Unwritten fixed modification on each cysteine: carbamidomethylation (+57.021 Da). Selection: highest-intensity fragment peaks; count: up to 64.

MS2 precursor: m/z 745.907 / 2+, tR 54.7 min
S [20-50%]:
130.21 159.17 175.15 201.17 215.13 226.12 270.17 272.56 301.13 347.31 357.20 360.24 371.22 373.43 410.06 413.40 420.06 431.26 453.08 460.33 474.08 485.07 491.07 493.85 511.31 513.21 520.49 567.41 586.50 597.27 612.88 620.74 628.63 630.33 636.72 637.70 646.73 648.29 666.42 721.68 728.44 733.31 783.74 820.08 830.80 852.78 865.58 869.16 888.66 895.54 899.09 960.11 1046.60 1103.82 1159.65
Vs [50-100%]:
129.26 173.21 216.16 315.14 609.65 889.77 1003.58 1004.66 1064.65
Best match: VTTSVDSNGGIISLK
Reliability: 90%
Elemental formula: C63H111N17O24
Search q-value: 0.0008
Peak labels:
129.26	y1-H2O+
173.21	a2+
201.17	b2+
347.31	y3+
371.22	b4-H2O+
460.33	y4+
630.33	y6+
888.66	y9+
1003.58	y10+

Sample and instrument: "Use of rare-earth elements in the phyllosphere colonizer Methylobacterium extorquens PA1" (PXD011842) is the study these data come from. Organism(s): Methylorubrum extorquens PA1. The sample: strain: PA1; material: bacterial cells. The peptides result from digestion with trypsin. Precursors were fragmented using HCD; instrument: Orbitrap Fusion. Expect fragment mass errors of up to 0.5 m/z.